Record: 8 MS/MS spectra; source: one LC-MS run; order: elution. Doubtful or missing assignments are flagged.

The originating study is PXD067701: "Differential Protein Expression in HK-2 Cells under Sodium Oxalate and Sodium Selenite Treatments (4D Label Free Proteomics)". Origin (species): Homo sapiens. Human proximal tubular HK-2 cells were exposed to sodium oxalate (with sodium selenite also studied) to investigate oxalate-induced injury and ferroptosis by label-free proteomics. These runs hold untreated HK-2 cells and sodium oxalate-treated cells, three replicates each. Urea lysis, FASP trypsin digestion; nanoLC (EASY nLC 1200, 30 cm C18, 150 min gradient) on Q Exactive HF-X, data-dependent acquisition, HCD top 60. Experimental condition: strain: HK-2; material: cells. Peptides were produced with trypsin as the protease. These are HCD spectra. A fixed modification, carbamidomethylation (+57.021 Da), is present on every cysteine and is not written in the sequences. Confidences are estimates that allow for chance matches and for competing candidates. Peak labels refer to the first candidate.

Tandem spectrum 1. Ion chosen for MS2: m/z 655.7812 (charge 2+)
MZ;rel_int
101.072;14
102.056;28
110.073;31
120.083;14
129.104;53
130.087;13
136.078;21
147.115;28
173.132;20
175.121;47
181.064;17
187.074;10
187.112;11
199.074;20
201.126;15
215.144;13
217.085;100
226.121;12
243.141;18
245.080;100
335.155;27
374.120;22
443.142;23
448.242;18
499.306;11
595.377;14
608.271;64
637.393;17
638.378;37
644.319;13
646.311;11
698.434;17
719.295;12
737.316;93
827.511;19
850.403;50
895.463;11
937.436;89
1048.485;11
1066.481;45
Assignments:
245.080,b2
217.085,a2
737.316,y5
937.436,y7
608.271,y4
850.403,y6
175.121,y1
1066.481,y8
102.056,E immonium
335.155,y2
173.132,int SL-CO
448.242,y3
201.126,int SL
Best candidate: DEESLECLCR
Estimated confidence: 0.99

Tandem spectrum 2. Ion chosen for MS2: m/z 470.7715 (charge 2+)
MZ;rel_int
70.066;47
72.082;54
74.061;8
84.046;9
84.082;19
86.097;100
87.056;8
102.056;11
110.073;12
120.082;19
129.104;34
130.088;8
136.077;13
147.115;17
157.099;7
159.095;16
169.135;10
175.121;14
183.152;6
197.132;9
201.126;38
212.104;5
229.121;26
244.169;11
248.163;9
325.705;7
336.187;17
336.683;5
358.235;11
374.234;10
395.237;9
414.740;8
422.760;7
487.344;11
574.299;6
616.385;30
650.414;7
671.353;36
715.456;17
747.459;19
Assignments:
86.097,L/I immonium
72.082,V immonium
70.066,P immonium
671.353,y6
129.104,a2
175.121,y1
102.056,E immonium
84.046,E-H2O immonium
87.056,N immonium
157.099,b2
574.299,y5
212.104,int PN
Best candidate: GVIPNVEGR
Estimated confidence: 0.50

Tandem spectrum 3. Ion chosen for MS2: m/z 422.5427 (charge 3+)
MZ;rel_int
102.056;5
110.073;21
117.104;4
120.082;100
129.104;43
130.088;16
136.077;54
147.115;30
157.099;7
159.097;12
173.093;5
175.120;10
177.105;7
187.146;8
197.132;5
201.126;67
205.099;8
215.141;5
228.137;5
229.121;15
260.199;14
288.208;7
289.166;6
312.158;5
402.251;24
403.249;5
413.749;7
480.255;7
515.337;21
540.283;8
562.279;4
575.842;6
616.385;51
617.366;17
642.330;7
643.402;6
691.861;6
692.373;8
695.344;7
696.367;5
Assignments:
120.082,F immonium
136.077,Y immonium
129.104,y1-H2O
147.115,y1
110.073,H immonium
130.088,y1-NH3
480.255,y4
102.056,E immonium
Best candidate: YGEWLHGFEK
Estimated confidence: 0.30

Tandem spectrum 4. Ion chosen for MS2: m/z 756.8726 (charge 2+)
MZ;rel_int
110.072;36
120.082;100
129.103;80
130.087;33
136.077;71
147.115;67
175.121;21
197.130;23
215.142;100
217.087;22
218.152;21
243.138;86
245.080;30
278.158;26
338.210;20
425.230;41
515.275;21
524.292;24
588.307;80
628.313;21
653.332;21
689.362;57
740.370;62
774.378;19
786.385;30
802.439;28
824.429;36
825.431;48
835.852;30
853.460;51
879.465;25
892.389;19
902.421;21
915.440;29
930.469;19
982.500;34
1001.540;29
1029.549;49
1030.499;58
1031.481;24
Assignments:
120.082,F immonium
588.307,y5
129.103,y1-H2O
147.115,y1
130.087,y1-NH3
1001.540,y9
802.439,y7
Best candidate: FGFCAQITPEQSK
Estimated confidence: 0.65

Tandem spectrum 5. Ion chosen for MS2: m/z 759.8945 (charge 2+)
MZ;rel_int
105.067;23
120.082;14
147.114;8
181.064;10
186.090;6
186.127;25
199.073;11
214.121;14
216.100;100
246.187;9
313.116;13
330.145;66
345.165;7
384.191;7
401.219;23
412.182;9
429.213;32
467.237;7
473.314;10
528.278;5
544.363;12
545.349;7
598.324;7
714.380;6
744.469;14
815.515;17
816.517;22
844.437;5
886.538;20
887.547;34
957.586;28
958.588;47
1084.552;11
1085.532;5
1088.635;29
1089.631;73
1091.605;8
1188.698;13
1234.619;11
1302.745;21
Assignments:
429.213,b5
120.082,F immonium
1234.619,y10
412.182,b5-NH3
598.324,y4
Best candidate: VGQGSDTYIYIFR
Estimated confidence: 0.50

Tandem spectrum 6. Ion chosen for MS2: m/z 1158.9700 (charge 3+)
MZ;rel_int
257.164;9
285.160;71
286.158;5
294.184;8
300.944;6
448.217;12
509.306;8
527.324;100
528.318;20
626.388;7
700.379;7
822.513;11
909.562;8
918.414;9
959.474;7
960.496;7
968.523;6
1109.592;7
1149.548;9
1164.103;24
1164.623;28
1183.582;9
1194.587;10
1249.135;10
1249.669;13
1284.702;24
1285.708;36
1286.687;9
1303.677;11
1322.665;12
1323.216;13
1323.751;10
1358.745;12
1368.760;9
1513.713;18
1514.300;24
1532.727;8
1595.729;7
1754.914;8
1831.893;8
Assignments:
527.324,y5
285.160,b3
1164.623,y21²⁺
1514.300,y28²⁺
1323.216,y24²⁺
1249.669,y23²⁺
1358.745,y25²⁺
448.217,b4
822.513,y8
257.164,a3
1183.582,b21²⁺
294.184,int VPP
1754.914,b16
509.306,y5-H2O
960.496,b9-NH3
626.388,y6
Best candidate: NGIYPLTAFGLPRPQ(+0.98)QPQQEEVTSPVVPPSVK
Estimated confidence: 0.40
Close rivals: NGIYPLTAFGLPRPQQ(+0.98)PQQEEVTSPVVPPSVK (prob. 0.35); NGIYPLTAFGLPRPQQPQ(+0.98)QEEVTSPVVPPSVK (prob. 0.05); NGIYPLTAFGLPRPQQPQQ(+0.98)EEVTSPVVPPSVK (prob. 0.05)

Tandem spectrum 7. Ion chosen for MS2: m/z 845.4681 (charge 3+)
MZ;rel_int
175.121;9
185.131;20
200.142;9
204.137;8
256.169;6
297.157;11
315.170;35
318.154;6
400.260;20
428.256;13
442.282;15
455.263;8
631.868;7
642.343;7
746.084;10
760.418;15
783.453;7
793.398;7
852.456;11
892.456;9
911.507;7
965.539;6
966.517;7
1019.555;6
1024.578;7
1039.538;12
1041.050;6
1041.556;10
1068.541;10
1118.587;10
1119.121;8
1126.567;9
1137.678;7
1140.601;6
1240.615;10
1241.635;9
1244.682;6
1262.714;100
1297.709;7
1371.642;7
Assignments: no assignments
Best candidate: unidentified

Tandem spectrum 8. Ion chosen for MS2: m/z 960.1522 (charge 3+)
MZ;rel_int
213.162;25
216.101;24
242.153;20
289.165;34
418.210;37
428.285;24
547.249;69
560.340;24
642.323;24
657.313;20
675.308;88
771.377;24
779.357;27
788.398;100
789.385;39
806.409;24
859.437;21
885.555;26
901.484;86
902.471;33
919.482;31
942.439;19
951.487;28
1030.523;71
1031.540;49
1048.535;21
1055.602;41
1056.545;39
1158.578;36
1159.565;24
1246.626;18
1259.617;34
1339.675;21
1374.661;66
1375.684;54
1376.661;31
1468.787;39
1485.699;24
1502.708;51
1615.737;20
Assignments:
788.398,y6
675.308,y5
901.484,y7
1030.523,y8
547.249,y4
1374.661,y11
1502.708,y12
789.385,b7-NH3
418.210,y3
1158.578,y9
289.165,y2
1259.617,y10
902.471,b8-NH3
919.482,b8
1485.699,y12-NH3
771.377,y6-NH3
216.101,int SQ
806.409,b7
1048.535,b9
242.153,int QL
Best candidate: LTK(+43.01)DFSALESQLQDTQELLQEENR
Estimated confidence: 0.85